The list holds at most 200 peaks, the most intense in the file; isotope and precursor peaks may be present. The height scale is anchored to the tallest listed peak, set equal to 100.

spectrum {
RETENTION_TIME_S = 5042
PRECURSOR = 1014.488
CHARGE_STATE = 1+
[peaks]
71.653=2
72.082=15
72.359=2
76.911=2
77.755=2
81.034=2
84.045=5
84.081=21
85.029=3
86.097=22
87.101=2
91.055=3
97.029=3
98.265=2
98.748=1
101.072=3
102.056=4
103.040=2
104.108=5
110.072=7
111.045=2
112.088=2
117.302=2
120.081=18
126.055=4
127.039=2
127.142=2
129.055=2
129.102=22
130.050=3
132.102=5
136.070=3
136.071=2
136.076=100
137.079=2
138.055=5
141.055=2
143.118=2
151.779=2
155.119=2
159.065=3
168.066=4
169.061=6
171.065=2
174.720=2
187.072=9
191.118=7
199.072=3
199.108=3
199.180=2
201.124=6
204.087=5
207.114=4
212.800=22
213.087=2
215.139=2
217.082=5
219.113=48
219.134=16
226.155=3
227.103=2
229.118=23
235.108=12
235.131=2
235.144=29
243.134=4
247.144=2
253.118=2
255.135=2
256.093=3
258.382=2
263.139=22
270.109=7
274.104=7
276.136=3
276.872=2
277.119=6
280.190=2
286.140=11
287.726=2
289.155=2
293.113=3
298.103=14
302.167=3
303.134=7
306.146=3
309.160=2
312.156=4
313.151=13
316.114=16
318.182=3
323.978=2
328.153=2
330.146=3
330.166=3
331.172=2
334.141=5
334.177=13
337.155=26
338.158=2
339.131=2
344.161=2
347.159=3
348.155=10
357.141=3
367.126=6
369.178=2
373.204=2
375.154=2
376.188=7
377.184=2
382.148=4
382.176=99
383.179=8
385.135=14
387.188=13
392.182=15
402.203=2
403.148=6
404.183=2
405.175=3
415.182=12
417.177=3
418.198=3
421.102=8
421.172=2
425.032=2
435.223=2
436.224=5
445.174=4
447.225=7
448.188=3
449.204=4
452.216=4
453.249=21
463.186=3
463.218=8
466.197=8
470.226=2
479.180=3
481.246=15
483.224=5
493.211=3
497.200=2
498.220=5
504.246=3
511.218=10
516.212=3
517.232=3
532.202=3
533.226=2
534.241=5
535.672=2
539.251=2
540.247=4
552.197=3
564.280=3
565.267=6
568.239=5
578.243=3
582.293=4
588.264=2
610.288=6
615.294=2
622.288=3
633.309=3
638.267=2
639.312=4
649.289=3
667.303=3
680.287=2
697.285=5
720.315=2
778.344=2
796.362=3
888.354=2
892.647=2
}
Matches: {"FAYVEGESL": "90%"}
Modified residues: none
Bond coverage: 7 of 8
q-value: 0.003
Protein match: Cysteine desulfurase (NFS1, Q9Y697)
Residues: 358-366
Measured neutral mass: 1013.481 Da
Fragment assignments: 72.08 (Imm-V); 84.05 (Imm-E-H2O); 86.10 (Imm-L/I); 87.10 (Imm-L/I+i); 102.06 (Imm-E); 120.08 (Imm-F); 132.10 (y1); 136.08 (Imm-Y); 137.08 (Imm-Y+i); 191.12 (a2); 201.12 (y2-H2O); 219.11 (b2); 219.13 (y2); 256.09 (int(GES-H2O)); 274.10 (int(GES)); 286.14 (int(VEG)); 298.10 (int(EGE-H2O)); 316.11 (int(EGE)); 330.17 (y3-H2O); 334.18 (int(AYV)); 382.18 (b3); 383.18 (b3+i); 387.19 (y4-H2O); 392.18 (int(YVE)); 403.15 (int(EGES)); 415.18 (int(VEGE)); 449.20 (int(YVEG)); 453.25 (a4); 463.22 (int(AYVE)); 481.25 (b4); 534.24 (y5); 582.29 (a5); 610.29 (b5); 615.29 (y6-H2O); 633.31 (y6); 639.31 (a6); 667.30 (b6); 778.34 (b7-H2O)

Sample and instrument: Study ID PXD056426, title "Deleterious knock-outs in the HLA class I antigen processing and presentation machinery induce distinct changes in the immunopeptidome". Sample source (organism): Homo sapiens. The sample: strain: HAP1; material: cultured cells; extract: HLA class I immunopeptides (W6/32 immunoprecipitation). Data were acquired on peptides that had not been treated with a protease. Fragmentation: HCD; instrument: Q Exactive HF.